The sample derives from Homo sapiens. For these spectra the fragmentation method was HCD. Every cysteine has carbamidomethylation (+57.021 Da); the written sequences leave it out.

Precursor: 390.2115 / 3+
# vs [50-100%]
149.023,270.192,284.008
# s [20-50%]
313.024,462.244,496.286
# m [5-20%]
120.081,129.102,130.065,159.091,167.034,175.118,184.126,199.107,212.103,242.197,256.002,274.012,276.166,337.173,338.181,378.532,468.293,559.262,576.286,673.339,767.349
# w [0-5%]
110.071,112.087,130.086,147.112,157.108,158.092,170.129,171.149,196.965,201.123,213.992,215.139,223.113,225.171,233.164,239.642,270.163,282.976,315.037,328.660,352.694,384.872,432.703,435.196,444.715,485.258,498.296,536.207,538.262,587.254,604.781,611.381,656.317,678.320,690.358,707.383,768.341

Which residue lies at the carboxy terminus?
Arginine [R].

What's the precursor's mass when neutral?
Neutral mass: 1167.613 Da; formula: (m/z − 1.00728) × 3.

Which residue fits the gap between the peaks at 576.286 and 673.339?
Difference 97.053, in line with proline (P) (residue mass 97.053).

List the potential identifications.
RLPEPNWTR
How sure: very high

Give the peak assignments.
- y1, 175.118
- y2, 276.166
- y3, 462.244
- y4, 576.286
- y5, 673.339
- y5^2, 337.173
- b2, 270.192
- b3^2, 184.126
- b4, 496.286
- b6, 707.383
- y1-H2O, 157.108
- y1-NH3, 158.092
- y3-NH3^2, 223.113
- y4-NH3, 559.262
- y5-NH3, 656.317
- y5-NH3^2, 328.660
- b4-H2O^2, 239.642
- b6-NH3, 690.358
- a2, 242.197
- a4, 468.293
- int(PN), 212.103
- imm. R-NH3, 112.087
- imm. W, 159.091

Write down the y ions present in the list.
y1, y2, y3, y4 and y5.

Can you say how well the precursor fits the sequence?
theoretical_mz=390.2122; error=-1.9 ppm.

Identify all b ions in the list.
b2, b3, b4 and b6.

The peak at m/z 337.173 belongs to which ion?
You are looking at y5^2 at m/z 337.173, which corresponds to the last 5 residues (PNWTR), charge 2+.